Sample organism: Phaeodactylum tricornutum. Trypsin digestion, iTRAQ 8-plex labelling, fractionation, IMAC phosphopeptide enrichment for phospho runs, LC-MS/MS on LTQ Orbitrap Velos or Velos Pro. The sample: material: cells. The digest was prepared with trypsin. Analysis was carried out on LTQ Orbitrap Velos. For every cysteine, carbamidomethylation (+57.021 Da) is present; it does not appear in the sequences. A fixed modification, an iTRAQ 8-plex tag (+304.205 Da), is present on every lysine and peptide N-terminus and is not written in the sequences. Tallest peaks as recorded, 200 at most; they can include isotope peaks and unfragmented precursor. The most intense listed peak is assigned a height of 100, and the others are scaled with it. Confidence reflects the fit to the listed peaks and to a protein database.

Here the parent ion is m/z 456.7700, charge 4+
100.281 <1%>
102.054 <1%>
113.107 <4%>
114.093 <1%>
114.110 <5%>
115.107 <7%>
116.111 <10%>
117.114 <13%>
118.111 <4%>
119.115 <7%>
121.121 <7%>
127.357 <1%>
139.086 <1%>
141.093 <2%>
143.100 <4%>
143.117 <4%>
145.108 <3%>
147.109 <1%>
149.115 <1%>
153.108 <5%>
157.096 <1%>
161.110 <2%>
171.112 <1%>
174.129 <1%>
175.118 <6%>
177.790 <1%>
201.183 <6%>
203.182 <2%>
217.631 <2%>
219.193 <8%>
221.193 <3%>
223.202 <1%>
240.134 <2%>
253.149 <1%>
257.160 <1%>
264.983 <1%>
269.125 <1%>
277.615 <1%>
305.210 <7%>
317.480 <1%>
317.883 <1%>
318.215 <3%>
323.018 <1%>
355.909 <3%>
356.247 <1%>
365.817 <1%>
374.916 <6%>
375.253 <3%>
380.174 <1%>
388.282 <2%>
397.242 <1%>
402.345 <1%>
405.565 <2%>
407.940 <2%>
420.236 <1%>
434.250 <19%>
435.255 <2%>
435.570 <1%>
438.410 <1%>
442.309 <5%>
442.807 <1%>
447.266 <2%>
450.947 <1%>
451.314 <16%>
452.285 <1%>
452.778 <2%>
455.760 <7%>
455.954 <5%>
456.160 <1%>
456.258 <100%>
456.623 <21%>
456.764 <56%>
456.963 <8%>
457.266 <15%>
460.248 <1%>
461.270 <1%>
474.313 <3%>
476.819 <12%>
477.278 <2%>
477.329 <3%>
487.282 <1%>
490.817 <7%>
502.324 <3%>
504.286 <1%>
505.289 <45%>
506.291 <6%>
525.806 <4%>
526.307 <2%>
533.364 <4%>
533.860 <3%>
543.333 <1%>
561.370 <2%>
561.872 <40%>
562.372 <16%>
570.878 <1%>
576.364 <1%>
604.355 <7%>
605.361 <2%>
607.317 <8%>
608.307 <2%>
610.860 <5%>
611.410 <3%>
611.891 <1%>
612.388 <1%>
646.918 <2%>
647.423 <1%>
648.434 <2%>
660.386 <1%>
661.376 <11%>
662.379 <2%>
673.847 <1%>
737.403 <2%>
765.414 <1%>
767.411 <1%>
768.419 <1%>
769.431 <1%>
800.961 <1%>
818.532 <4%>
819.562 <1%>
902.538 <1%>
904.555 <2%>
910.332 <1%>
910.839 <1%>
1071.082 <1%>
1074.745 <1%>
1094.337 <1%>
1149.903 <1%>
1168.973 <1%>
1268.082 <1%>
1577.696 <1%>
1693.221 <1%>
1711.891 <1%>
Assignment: EAVGLS[Phospho]KK (0.90)
PTMs: phosphorylation on S6
Monoisotopic mass: 1823.0686 Da
Bonds covered: 7 of 7
From protein: Protochlorophyllide reductase (PTTT1_LOCUS38559, A0A8J9X6P2)
Stretches of unproven order: none
Peaks accounted for: imm E at 102.054, tag reporter at 113.107, tag reporter at 114.110, tag reporter at 115.107, tag reporter at 116.111, tag reporter at 117.114, tag reporter at 118.111, tag reporter at 119.115, tag reporter at 121.121, AV-CO internal at 143.117, VG internal at 157.096, AV internal at 171.112, intact tag at 305.210, b1 at 434.250, b1 isotope at 435.255, y2 2+ at 442.309, y2 2+ isotope at 442.807, y1 at 451.314, y3-H3PO4 2+ at 476.819, b2-H2O at 487.282, b2 at 505.289, b2 isotope at 506.291, y3 2+ at 525.806, y3 2+ isotope at 526.307, y4-H3PO4 2+ at 533.364, y5-H3PO4 2+ at 561.872, y5-H3PO4 2+ isotope at 562.372, a3 at 576.364, b3 at 604.355, b3 isotope at 605.361, y5 2+ at 610.860, y6-H3PO4 2+ at 611.410, y7-H3PO4 2+ at 646.918, y7-H3PO4 2+ isotope at 647.423, y6 2+ at 660.386, b4 at 661.376, b4 isotope at 662.379